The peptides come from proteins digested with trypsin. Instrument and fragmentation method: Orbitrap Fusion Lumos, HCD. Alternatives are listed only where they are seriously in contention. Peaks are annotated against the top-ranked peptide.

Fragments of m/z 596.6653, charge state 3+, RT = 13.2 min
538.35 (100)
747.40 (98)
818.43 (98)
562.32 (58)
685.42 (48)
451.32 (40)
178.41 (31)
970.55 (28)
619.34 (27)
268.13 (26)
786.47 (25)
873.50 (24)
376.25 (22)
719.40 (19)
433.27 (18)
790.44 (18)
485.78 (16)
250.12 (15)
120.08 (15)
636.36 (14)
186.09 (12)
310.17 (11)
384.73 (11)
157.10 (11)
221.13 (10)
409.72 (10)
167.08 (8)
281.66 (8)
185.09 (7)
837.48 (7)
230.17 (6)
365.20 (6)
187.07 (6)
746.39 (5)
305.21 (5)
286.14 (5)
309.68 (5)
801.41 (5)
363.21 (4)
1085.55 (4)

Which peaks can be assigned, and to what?
120.08 Imm-F
157.10 internal-PS-CO
167.08 internal-PS-H2O
185.09 internal-PS
186.09 internal-GQ
187.07 internal-GE
268.13 internal-PST-H2O
286.14 internal-PST
305.21 tag ion
376.25 b1
384.73 y4-H2O^2
433.27 b2
451.32 y1
485.78 y6^2
538.35 y2
562.32 b3
619.34 b4
685.42 y3
719.40 a5
747.40 b5
786.47 y4
790.44 a6
801.41 b6-NH3
818.43 b6
873.50 y5
970.55 y6
1085.55 b9-H2O

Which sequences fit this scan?
[TMTpro]-AGEGQAPSTFSK[TMTpro]
Chance of being right: 99%

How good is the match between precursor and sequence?
Theoretical m/z = 596.6643, thus error = +1.7 ppm.

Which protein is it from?
Lysine-specific demethylase 4B (KDM4B, O94953), residues 591 to 602.

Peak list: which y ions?
y1, y2, y3, y4, y5 and y6.